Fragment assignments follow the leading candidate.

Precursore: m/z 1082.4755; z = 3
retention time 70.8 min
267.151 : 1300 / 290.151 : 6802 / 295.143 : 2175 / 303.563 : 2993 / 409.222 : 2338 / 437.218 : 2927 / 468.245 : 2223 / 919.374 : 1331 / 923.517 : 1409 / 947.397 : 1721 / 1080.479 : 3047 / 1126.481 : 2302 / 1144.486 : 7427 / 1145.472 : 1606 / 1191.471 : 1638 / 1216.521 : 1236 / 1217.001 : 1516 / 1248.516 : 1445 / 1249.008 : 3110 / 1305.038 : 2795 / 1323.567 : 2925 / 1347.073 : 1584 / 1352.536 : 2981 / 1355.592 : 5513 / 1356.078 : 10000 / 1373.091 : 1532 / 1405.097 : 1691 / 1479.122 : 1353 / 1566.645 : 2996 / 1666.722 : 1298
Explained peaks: {"y4": 468.245, "y10": 1144.486, "y16²⁺": 947.397, "y19²⁺ +TEQ": 1126.481, "y21²⁺ +DE": 1248.516, "y22²⁺ +L": 1305.038, "y23²⁺ +T": 1355.592, "y24²⁺ +V": 1405.097, "b3 +AAF": 290.151, "b4 +F": 437.218, "y23-NH3²⁺": 1347.073, "b23-NH3²⁺": 1323.567, "a4": 409.222, "FF-CO internal": 267.151, "FF internal": 295.143, "y21²⁺+i": 1249.008}
Candidate sequences:
- AAFFVTLDETEQGYREEDPETSM[+15.9949]DSYAK: 90%
Mods: oxidation on M23
Elemental formula: C140H205N33O54S
Calculated mass: 3244.4030 Da
Precursor error: +0.5 ppm
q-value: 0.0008
Source protein: Carnitine O-palmitoyltransferase 1, muscle isoform (CPT1A, A0A3Q1M507)
Residues: 414-441
Taxon: Bos taurus
Precursor neutral mass: 3244.405 Da

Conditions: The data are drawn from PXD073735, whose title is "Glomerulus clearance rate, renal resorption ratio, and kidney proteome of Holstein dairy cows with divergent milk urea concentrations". Sample origin: Bos taurus. Sample details: strain: German Holstein; material: kidney cortex and medulla; medium: total mixed ration, 15% crude protein. The proteins were cleaved with trypsin. The experiment used Q Exactive HF as its mass spectrometer.